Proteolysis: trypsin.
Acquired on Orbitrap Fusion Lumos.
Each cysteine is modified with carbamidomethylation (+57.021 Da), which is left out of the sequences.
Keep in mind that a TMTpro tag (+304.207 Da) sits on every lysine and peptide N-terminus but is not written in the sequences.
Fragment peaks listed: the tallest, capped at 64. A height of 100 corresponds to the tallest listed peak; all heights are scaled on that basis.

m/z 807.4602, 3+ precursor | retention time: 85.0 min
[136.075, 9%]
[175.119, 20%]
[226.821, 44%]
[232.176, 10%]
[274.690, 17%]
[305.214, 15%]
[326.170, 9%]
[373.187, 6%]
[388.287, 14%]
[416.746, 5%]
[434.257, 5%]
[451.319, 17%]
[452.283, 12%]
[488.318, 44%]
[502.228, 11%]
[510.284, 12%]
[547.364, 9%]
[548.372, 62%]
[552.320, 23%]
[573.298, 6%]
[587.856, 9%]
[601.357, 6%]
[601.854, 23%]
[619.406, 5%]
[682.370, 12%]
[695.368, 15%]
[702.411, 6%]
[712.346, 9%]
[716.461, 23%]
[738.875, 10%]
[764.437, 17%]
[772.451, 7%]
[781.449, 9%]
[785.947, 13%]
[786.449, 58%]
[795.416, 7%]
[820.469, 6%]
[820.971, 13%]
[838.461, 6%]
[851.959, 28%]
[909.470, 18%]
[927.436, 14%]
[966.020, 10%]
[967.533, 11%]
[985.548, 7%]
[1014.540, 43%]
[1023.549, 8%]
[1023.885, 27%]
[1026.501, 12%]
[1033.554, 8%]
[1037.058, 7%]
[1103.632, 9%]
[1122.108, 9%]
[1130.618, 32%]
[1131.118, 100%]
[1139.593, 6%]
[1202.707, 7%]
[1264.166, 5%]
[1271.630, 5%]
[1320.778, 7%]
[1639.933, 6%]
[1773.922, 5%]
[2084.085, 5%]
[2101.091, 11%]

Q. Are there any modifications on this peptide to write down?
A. None.

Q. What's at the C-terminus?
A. That is arginine (R).

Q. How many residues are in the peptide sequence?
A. Number of residues: 16.

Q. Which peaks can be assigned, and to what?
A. 175.12: y1; 488.32: y4; 702.41: y6; 1320.78: y9; 1639.93: y12; 820.47: y12++; 452.28: b1; 682.37: b3; 838.46: b5; 1139.59: b8-H2O; 786.45: b9-H2O++; 136.08: Imm-Y; 305.21: whole tag

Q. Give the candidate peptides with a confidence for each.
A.
1. FTEVGYVGKEVDSIIR - almost certain, 99%